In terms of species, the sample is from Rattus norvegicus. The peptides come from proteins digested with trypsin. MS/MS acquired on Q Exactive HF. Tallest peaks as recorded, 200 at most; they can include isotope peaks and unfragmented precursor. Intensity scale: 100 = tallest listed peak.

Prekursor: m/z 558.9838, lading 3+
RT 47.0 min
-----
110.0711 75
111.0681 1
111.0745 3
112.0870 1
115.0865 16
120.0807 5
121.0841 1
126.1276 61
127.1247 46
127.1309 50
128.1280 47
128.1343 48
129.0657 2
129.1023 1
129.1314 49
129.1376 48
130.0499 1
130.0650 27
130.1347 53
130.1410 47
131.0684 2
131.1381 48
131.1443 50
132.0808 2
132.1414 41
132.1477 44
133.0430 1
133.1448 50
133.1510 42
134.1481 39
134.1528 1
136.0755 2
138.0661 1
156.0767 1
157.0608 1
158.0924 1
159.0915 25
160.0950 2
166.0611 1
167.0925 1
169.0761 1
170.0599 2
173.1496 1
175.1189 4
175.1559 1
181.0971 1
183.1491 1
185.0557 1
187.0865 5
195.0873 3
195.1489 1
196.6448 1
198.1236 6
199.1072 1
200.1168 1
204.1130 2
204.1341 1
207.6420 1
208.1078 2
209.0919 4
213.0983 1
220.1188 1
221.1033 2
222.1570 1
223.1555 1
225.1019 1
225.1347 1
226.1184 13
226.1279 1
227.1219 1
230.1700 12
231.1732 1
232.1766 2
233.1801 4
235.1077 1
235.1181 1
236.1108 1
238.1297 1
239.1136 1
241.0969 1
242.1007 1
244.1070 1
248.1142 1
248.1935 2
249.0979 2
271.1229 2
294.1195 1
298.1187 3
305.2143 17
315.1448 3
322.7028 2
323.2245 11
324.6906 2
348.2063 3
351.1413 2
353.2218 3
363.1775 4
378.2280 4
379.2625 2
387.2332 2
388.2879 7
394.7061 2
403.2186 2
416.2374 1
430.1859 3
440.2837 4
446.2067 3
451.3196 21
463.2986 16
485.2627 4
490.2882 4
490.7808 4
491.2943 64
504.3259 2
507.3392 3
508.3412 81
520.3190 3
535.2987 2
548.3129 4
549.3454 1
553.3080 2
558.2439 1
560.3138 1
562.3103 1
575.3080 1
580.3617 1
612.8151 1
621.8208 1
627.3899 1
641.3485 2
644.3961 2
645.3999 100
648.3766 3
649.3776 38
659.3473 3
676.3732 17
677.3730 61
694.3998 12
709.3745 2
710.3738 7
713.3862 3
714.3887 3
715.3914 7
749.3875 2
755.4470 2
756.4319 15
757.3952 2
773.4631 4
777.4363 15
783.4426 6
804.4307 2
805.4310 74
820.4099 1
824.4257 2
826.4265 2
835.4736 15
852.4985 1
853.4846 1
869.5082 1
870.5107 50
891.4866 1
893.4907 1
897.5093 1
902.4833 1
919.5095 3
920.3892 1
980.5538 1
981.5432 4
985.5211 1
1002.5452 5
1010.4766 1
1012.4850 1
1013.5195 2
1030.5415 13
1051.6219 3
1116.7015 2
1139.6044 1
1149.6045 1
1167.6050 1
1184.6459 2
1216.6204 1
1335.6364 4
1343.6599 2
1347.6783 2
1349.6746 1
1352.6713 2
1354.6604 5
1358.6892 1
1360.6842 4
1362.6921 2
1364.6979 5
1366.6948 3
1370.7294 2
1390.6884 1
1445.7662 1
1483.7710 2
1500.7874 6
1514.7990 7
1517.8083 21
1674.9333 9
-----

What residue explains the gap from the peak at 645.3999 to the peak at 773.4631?
A residue mass of 128.0586, that of glutamine (Q), matches the observed gap of 128.0632.

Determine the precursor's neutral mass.
The value is 1673.930 Da, the product of (m/z − 1.00728) and 3.

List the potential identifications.
1. (+304.21)-WWQPQHGK(+304.21) 0.99

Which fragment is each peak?
451.3196 y(1)
508.3412 y(2)
645.3999 y(3)
773.4631 y(4)
387.2332 y(4)^2
870.5107 y(5)
1184.6459 y(7)
491.2943 b(1)
677.3730 b(2)
805.4310 b(3)
902.4833 b(4)
1030.5415 b(5)
1167.6050 b(6)
612.8151 b(7)^2
627.3899 y(3)-H2O
755.4470 y(4)-H2O
756.4319 y(4)-NH3
853.4846 y(5)-NH3
981.5432 y(6)-NH3
1013.5195 b(5)-NH3
463.2986 a(1)
649.3776 a(2)
777.4363 a(3)
1002.5452 a(5)
1139.6044 a(6)
553.3080 prec-NH3^3
1674.9333 prec
167.0925 int(HG-CO)
195.0873 int(HG)
198.1236 int(QP-CO)
226.1184 int(QP)
315.1448 int(WQ)
363.1775 int(PQH)
110.0711 immonium H
159.0915 immonium W
305.2143 intact tag
126.1276 tag reporter
127.1247 tag reporter
127.1309 tag reporter
128.1280 tag reporter
128.1343 tag reporter
129.1314 tag reporter
129.1376 tag reporter
130.1347 tag reporter
130.1410 tag reporter
131.1381 tag reporter
131.1443 tag reporter
132.1414 tag reporter
132.1477 tag reporter
133.1448 tag reporter
133.1510 tag reporter
134.1481 tag reporter
134.1528 tag reporter
111.0745 immonium H M+1
160.0950 immonium W M+1
227.1219 int(QP) M+1